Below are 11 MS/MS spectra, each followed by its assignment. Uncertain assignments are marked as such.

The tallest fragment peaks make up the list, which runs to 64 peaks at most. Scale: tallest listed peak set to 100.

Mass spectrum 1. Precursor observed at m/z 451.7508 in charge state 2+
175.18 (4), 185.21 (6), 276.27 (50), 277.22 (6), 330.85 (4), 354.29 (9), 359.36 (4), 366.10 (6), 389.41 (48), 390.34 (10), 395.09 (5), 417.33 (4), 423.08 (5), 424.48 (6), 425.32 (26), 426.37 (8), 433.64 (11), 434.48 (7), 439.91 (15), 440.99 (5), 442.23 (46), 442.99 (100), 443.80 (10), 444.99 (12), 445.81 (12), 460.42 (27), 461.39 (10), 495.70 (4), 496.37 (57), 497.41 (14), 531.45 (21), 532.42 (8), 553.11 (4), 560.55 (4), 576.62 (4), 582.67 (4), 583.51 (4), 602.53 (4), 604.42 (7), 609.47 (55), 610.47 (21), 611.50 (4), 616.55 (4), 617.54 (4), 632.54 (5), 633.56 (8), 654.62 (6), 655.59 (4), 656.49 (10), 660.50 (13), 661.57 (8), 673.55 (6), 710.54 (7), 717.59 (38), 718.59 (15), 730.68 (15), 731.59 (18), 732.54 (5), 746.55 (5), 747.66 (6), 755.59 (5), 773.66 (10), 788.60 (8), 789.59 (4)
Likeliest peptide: ELEAAITR
Posterior probability: 0.99
Lower-ranked matches: none found
Molecular formula: C38H67N11O14
Calculated mass: 901.4869 Da
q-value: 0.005
Ion assignments: 175.18 y1, 276.27 y2, 354.29 b3-18, 389.41 y3, 390.34 y3+i, 425.32 b4-18, 426.37 b4-18+i, 442.99 precursor-18^2, 460.42 y4, 461.39 y4+i, 496.37 b5-18, 497.41 b5-18+i, 531.45 y5, 532.42 y5+i, 609.47 b6-18, 610.47 b6-18+i, 660.50 y6, 710.54 b7-18, 755.59 y7-18, 773.66 y7

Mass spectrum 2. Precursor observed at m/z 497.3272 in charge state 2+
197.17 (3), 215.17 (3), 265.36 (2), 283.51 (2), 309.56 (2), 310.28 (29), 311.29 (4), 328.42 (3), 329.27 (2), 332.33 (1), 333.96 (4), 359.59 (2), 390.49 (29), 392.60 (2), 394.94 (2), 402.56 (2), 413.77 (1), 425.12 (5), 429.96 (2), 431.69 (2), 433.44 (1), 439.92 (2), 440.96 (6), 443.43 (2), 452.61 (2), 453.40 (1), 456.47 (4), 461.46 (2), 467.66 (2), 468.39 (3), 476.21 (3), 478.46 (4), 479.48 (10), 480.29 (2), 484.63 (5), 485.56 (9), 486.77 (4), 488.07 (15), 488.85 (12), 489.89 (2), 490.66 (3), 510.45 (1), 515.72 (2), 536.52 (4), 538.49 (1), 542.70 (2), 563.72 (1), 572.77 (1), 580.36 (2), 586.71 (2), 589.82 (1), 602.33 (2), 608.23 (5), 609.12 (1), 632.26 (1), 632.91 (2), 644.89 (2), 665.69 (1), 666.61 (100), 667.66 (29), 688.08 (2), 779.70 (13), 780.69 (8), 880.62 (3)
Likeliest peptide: ITIPLPALR
Posterior probability: 0.99
Lower-ranked matches: none found
Molecular formula: C47H84N12O11
Calculated mass: 992.6383 Da
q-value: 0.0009
Ion assignments: 215.17 b2, 310.28 b3-18, 328.42 b3, 333.96 y6^2, 390.49 y7^2, 440.96 y8^2, 456.47 y4, 666.61 y6, 667.66 y6+i, 779.70 y7, 780.69 y7+i, 880.62 y8

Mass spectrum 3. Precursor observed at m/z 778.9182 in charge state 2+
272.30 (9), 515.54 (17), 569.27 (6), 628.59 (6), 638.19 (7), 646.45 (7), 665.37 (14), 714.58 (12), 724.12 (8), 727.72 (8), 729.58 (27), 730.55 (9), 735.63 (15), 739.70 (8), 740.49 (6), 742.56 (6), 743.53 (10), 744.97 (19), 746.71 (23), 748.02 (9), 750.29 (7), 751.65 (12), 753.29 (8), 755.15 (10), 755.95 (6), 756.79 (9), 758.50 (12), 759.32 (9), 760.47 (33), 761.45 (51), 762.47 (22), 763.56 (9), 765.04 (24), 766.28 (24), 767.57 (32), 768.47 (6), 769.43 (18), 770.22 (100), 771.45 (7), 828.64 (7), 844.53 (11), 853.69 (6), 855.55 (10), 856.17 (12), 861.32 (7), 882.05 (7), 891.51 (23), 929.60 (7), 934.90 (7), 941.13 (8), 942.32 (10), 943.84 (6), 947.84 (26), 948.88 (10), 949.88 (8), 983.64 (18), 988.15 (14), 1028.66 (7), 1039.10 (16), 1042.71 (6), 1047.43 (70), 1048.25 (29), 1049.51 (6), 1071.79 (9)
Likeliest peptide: EVKEENVTLGPSVR
Posterior probability: 0.99
Lower-ranked matches: none found
Molecular formula: C66H113N19O24
Calculated mass: 1555.8206 Da
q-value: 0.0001
Ion assignments: 515.54 y5, 628.59 y6, 714.58 y13^2, 729.58 y7 or b6, 770.22 precursor-18^2, 929.60 b8, 1042.71 b9, 1071.79 y10

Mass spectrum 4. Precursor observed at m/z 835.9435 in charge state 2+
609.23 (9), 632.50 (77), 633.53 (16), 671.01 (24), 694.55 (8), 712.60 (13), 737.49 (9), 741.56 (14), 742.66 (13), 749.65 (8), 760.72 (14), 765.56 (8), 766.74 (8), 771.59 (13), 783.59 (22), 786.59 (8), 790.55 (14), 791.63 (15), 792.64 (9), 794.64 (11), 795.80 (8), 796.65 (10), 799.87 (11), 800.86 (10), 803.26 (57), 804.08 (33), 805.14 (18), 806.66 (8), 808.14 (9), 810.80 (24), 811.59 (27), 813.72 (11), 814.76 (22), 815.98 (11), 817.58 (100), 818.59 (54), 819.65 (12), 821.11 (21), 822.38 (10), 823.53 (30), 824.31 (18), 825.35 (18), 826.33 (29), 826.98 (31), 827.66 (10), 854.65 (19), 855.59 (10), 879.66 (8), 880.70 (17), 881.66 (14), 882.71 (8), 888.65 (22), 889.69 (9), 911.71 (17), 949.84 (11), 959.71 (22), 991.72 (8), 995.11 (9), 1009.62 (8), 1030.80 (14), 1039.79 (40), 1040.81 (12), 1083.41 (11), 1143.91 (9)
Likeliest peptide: EADIVIAAAGQPQM[Oxidation]IK
Posterior probability: 0.99
Lower-ranked matches: none found
Molecular formula: C72H123N19O24S
Calculated mass: 1669.8709 Da
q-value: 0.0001
Ion assignments: 632.50 y5, 633.53 y5+i, 694.55 b7-18, 712.60 b7, 760.72 y6, 765.56 b8-18, 783.59 b8, 817.58 y7, 818.59 y7+i, 826.98 precursor-18^2, 854.65 b9, 855.59 b9+i, 888.65 y8, 889.69 y8+i, 911.71 b10, 959.71 y9, 1030.80 y10, 1039.79 b11, 1040.81 b11+i, 1143.91 y11

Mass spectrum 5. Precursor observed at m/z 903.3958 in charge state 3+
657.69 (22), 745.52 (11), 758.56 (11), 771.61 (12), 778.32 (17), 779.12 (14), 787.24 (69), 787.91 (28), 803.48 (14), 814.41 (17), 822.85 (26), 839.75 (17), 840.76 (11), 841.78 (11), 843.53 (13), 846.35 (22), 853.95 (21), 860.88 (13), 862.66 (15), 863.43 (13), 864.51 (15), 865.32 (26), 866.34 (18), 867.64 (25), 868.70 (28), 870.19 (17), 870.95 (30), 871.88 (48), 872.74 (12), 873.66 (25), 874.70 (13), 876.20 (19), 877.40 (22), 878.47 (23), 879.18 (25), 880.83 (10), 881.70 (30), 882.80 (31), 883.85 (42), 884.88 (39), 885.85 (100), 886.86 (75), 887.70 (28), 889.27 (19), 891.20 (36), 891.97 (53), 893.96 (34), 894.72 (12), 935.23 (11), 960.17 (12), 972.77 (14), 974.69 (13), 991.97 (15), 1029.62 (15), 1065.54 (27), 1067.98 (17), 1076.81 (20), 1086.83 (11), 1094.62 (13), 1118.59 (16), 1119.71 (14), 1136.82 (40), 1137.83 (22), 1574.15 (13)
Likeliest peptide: M[Oxidation]YQGGGGAAAGGAAPGGGAGFGGGSGGSDGPGPK
Posterior probability: 0.60
Lower-ranked matches: none found
Ion assignments: 787.24 y20^2, 822.85 y21^2, 1029.62 y13, 1065.54 b13, 1118.59 b29-18^2 or b14-18

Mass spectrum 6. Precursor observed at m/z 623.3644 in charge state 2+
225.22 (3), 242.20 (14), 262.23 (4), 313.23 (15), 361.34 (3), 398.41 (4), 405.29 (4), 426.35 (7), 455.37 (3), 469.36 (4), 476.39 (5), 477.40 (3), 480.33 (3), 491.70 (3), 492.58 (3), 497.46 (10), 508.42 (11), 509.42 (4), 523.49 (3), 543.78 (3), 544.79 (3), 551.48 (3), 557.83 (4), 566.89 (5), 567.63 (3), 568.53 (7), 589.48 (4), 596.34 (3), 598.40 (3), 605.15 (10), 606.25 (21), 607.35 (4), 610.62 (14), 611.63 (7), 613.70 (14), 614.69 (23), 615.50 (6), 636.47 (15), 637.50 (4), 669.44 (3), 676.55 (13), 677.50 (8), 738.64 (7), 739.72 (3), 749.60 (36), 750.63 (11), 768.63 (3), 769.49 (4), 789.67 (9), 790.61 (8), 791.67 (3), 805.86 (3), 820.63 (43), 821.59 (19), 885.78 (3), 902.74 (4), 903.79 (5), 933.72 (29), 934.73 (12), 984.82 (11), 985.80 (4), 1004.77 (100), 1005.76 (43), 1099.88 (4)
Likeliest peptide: LQALAIQFVDK
Posterior probability: 0.99
Lower-ranked matches: none found
Molecular formula: C58H96N14O16
Calculated mass: 1244.7129 Da
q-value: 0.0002
Ion assignments: 225.22 b2-17, 242.20 b2, 262.23 y2, 313.23 b3, 361.34 y3, 398.41 a4, 426.35 b4, 497.46 b5, 508.42 y4, 509.42 y4+i, 610.62 b6, 611.63 b6+i, 614.69 precursor-18^2, 636.47 y5, 637.50 y5+i, 738.64 b7, 739.72 b7+i, 749.60 y6, 750.63 y6+i, 820.63 y7, 821.59 y7+i, 885.78 b8, 933.72 y8, 934.73 y8+i, 984.82 b9, 985.80 b9+i, 1004.77 y9, 1005.76 y9+i, 1099.88 b10

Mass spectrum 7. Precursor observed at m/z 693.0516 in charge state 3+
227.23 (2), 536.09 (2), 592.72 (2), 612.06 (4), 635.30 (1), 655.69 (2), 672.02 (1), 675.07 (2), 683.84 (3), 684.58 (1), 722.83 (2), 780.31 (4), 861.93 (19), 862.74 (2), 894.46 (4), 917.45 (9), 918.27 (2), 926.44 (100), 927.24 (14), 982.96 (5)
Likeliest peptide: LIEYDM[Oxidation]LLLNHFLSVLK
Posterior probability: 0.90
Lower-ranked matches: none found
Molecular formula: C98H157N21O26S
Calculated mass: 2076.1329 Da
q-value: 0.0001
Ion assignments: 227.23 b2, 536.09 y9^2, 655.69 y16^3, 780.31 y13^2, 861.93 y14^2, 894.46 b7, 917.45 y15-17^2 or y15-18^2, 926.44 y15^2, 982.96 y16^2

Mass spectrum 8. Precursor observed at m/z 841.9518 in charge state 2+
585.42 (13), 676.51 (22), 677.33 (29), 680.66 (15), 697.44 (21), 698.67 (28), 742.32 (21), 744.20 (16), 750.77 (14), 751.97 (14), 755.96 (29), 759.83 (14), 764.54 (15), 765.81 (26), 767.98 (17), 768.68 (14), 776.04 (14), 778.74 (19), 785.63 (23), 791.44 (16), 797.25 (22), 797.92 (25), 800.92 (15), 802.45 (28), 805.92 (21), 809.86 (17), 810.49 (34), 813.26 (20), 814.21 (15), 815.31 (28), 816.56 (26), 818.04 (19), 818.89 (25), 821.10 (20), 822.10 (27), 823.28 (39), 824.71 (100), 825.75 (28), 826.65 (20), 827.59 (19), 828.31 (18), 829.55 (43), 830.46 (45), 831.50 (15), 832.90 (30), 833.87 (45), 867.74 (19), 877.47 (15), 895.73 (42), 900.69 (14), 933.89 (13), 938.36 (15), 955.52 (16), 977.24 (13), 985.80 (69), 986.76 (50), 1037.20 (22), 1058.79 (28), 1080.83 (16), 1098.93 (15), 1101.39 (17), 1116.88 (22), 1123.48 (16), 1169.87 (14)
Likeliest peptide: VLETAAIGVSPTGGGPEK
Posterior probability: 0.90
Lower-ranked matches: none found
Molecular formula: C73H123N19O26
Calculated mass: 1681.8887 Da
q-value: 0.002
Ion assignments: 680.66 b7-18, 698.67 b7, 829.55 y9, 832.90 precursor-18^2, 985.80 y11, 986.76 y11+i, 1098.93 y12, 1169.87 y13

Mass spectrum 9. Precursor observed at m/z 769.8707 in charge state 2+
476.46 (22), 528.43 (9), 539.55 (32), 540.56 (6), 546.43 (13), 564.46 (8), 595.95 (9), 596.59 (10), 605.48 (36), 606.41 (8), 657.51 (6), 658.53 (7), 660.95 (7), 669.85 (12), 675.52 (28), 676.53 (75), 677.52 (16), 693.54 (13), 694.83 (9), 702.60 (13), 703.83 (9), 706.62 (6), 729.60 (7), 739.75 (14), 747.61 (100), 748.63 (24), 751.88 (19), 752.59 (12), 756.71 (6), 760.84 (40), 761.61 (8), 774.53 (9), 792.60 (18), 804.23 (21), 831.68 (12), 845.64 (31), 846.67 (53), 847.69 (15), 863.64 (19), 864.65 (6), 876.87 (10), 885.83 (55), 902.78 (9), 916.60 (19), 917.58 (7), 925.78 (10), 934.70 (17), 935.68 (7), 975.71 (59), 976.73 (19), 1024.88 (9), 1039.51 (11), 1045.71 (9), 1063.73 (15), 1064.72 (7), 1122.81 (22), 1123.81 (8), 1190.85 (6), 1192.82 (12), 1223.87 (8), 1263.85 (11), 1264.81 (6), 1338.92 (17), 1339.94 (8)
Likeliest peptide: SIDTFEVAAEEATR
Posterior probability: 0.99
Lower-ranked matches: none found
Molecular formula: C65H103N17O26
Calculated mass: 1537.7260 Da
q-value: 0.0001
Ion assignments: 476.46 y4, 546.43 b5-18, 564.46 b5, 605.48 y5, 606.41 y5+i, 658.53 y6-18, 660.95 y12-18^2, 675.52 b6-18, 676.53 y6, 677.52 y6+i, 693.54 b6, 729.60 y7-18, 747.61 y7, 748.63 y7+i, 760.84 precursor-18^2, 774.53 b7-18, 792.60 b7, 845.64 b8-18, 846.67 y8, 847.69 y8+i, 863.64 b8, 864.65 b8+i, 916.60 b9-18, 917.58 b9-18+i, 934.70 b9, 935.68 b9+i, 975.71 y9, 976.73 y9+i, 1045.71 b10-18, 1063.73 b10, 1064.72 b10+i, 1122.81 y10, 1123.81 y10+i, 1192.82 b11, 1223.87 y11, 1263.85 b12, 1264.81 b12+i, 1338.92 y12, 1339.94 y12+i

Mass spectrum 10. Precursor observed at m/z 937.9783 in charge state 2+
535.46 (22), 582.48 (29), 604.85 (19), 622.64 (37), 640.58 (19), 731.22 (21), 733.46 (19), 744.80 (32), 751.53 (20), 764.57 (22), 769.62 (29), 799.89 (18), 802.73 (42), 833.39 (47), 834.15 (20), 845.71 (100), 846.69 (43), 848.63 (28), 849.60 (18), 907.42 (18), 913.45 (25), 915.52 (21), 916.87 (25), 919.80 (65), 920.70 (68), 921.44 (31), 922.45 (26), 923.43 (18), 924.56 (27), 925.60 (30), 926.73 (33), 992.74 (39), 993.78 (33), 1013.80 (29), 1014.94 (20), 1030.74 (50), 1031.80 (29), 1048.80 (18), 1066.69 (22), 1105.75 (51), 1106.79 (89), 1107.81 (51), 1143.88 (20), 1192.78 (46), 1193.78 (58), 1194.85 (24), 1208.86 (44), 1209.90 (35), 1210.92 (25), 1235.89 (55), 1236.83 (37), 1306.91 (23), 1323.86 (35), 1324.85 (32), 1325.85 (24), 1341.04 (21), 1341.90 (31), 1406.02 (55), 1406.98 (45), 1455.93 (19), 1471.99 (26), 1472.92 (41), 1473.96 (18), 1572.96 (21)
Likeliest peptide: GAEVIGLENFPNVMAWK
Posterior probability: 0.90
Lower-ranked matches: none found
Molecular formula: C86H131N21O24S
Calculated mass: 1873.9397 Da
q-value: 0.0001
Ion assignments: 535.46 y4, 622.64 b7-18, 640.58 b7, 769.62 b8, 845.71 y7, 846.69 y7+i, 992.74 y8, 1013.80 b10-17, 1014.94 b10-17+i, 1030.74 b10, 1031.80 b10+i, 1106.79 y9, 1107.81 y9+i, 1235.89 y10, 1236.83 y10+i, 1341.04 b13, 1406.02 y12, 1406.98 y12+i, 1471.99 b14

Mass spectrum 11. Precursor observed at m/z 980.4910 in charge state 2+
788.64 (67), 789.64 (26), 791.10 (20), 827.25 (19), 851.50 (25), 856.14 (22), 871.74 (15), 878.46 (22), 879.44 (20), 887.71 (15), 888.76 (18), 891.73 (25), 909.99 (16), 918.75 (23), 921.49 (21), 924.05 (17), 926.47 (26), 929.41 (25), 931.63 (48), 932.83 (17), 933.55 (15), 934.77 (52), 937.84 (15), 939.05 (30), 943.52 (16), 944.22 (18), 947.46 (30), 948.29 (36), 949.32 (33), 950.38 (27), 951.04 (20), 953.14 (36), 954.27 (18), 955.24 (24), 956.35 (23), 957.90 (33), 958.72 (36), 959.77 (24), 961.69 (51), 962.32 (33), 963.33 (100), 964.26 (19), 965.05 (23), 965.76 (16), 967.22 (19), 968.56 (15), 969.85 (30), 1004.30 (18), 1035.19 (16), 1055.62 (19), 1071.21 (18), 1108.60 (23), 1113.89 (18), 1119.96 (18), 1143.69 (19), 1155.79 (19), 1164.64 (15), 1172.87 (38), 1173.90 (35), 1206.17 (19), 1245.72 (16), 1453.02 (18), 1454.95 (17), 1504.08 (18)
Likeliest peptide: M[Oxidation]PIVEETEQVPINPYGK
Posterior probability: 0.90
Lower-ranked matches: none found
Molecular formula: C87H138N20O29S
Calculated mass: 1958.9659 Da
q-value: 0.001
Ion assignments: 788.64 y7, 789.64 y7+i, 1245.72 y11

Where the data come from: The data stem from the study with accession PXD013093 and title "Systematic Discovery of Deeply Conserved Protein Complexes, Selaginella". The sample was prepared from Selaginella moellendorffii. For digestion, trypsin was used. The instrument in this experiment was Orbitrap Fusion Lumos. MS2 resolution: low (0.5 m/z tolerance).